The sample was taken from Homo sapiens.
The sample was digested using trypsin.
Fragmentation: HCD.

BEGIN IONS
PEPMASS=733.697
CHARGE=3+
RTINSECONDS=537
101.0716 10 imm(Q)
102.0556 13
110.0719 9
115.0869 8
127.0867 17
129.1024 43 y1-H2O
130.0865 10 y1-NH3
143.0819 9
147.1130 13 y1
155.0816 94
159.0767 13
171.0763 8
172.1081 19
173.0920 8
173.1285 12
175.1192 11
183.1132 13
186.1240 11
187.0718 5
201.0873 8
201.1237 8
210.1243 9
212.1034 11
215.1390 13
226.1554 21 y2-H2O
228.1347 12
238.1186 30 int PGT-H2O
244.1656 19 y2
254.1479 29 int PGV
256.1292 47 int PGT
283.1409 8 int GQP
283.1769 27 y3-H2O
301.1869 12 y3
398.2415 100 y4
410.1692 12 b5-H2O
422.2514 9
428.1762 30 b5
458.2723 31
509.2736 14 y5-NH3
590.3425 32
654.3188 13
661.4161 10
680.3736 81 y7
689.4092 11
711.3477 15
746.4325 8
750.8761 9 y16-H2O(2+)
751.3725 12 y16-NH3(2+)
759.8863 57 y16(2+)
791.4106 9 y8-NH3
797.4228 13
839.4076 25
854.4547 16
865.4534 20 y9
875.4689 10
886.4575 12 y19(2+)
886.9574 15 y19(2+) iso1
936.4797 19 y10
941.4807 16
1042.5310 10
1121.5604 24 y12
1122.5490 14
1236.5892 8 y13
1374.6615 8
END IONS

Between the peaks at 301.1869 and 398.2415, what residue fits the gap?
They sit 97.0546 apart, and that matches proline (P) (residue mass 97.0528).

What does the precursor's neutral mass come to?
2198.069 Da = 3 × (m/z − 1.00728).

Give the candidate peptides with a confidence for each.
GDPGTPGVPGKDGQAGQPGQPGPK
Confidence: near certain
Could also be: -

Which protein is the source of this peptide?
Collagen alpha-1(IV) chain (COL4A1, P02462), residues 969 to 992.

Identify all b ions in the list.
b5.

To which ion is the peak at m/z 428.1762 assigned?
For m/z 428.1762, the assignment is b5: the first 5 residues (GDPGT), charge 1+.

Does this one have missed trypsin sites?
It contains 1, located after K11.